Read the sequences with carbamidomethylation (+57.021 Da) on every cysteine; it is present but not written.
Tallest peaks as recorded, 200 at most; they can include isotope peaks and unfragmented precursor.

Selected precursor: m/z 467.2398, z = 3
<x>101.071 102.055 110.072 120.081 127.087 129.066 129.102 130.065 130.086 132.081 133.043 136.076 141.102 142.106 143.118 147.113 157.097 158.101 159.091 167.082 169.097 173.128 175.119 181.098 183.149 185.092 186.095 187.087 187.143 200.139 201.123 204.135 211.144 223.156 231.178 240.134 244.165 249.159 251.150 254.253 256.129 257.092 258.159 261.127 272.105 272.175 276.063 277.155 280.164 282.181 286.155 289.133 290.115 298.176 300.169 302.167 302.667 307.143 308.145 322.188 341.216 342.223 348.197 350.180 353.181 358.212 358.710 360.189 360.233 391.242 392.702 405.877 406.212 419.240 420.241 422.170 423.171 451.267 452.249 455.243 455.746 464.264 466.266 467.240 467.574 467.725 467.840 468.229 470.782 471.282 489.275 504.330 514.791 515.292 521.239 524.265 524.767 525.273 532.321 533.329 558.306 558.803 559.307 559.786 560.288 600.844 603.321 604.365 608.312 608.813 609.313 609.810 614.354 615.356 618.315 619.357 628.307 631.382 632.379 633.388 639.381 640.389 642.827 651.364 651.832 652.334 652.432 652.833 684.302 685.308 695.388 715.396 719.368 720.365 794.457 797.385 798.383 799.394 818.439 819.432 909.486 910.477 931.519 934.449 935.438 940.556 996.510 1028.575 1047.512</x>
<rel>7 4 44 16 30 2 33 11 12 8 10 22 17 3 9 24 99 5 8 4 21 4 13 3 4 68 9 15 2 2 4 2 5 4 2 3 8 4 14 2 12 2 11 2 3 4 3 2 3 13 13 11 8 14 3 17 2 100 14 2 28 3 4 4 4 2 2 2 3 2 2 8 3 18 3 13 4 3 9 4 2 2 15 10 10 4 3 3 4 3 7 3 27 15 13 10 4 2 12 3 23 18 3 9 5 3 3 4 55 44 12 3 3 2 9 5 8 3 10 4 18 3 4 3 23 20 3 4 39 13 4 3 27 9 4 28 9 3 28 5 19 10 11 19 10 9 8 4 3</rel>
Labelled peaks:
y2: 307.143
a2: 157.097
b2: 185.092
y10 2+: 608.312
H immonium: 110.072
y10 2+ iso1: 608.813
y5: 684.302
y1-H2O: 129.102
y6: 797.385
y1: 147.113
y11 2+: 651.832
Y immonium: 136.076
internal PA: 169.097
y11 2+ iso1: 652.334
y7: 934.449
internal PALH: 419.240
internal PA-CO: 141.102
b6 2+: 302.167
internal LH: 251.150
y2 iso1: 308.145
y3: 422.170
internal PAL: 282.181
y5 iso1: 685.308
y4: 521.239
internal PALHL: 532.321
y10 2+ iso2: 609.313
internal SPA: 256.129
y1-NH3: 130.086
y2-H2O: 289.133
parent 3+: 467.240
C(cam) immonium: 133.043
parent 3+ iso1: 467.574
y8 2+: 524.265
y6 iso1: 798.383
b2 iso1: 186.095
y9 2+: 559.786
y2-NH3: 290.115
y10 3+: 405.877
y9 2+ iso1: 560.288
a2 iso1: 158.101
y11 2+ iso2: 652.833
internal LY-CO: 249.159
b2-H2O: 167.082
y3 iso1: 423.171
b4: 353.181
y8 2+ iso1: 524.767
y11-H2O 2+: 642.827
internal PALHLY: 695.388
internal LH-CO: 223.156
b6: 603.321
internal PA-CO iso1: 142.106
y6 iso2: 799.394
internal PALHL iso1: 533.329
y10 3+ iso1: 406.212
y10 2+ iso3: 609.810
internal PALH iso1: 420.241
internal DC: 276.063
internal LY: 277.155
b7 2+: 358.710
b6 2+ iso1: 302.667
internal ALH: 322.188
y8 2+ iso2: 525.273
Sequence: PSPALHLYVDCK, probability 99%
PTMs: only the fixed ones
Calculated monoisotopic mass: 1398.6966 Da
Precursor mass error: +0.7 ppm
Matched intensity: 61%
Taxon: Homo sapiens
Precursor neutral mass: 1398.698 Da

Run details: Sample source (organism): Homo sapiens. Sample conditions: strain: OVCAR3; material: exosomes from cell culture; health: epithelial ovarian cancer; method: Q Exactive LC-MS/MS. Digestion was done with trypsin. Acquired with HCD fragmentation.